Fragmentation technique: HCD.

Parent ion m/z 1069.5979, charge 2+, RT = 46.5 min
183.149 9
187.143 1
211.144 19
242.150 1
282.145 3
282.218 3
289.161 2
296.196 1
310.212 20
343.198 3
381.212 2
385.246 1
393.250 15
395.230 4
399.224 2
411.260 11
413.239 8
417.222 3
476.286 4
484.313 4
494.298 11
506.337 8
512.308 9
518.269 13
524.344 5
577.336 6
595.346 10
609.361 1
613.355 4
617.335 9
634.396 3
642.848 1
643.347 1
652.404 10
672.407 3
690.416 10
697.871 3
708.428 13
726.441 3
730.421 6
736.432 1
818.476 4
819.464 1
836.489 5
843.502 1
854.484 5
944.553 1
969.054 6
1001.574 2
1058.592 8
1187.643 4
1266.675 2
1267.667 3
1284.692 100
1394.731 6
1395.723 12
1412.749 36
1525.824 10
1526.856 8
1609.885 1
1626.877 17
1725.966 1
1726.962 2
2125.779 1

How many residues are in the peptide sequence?
Residue count: 20.

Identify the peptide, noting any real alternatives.
TTPLVTIQPEGGTIIVTQNR, probability 99%

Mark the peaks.
1284.692 y(12)+ | 1412.749 y(13)+ | 310.212 internal PLV | 211.144 internal PL | 1626.877 y(15)+ | 708.428 b(7)-H2O+ | 518.269 y(4)+ | 1395.723 y(13)-NH3+ | 411.260 internal TPLV | 494.298 b(5)-H2O+ | 652.404 internal PLVTIQ | 595.346 b(6)-H2O+ | 1525.824 y(14)+ | 617.335 y(5)+ | 512.308 b(5)+ | 183.149 internal PL-CO | 1058.592 y(10)+ | 413.239 b(4)+ | 730.421 y(6)+ | 1394.731 y(13)-H2O+ | 836.489 b(8)-H2O+ | 524.344 internal PLVTI | 613.355 b(6)+ | 395.230 b(4)-H2O+ | 484.313 a(5)+ | 1187.643 y(11)+ | 697.871 y(13)-H2O++ | 282.145 b(3)-H2O+ | 1267.667 y(12)-NH3+ | 726.441 b(7)+ | 343.198 internal TIQ | 417.222 y(3)+ | 289.161 y(2)+ | 1001.574 y(9)+ | 1726.962 y(16)+ M+1 | 1266.675 y(12)-H2O+ | 385.246 a(4)+ | 944.553 y(8)+ | 1725.966 y(16)+ | 242.150 internal IQ | 643.347 y(12)++ M+1 | 843.502 y(7)+ | 642.848 y(12)++

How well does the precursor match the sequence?
Error in ppm: +3.3 (calculated m/z 1069.5944).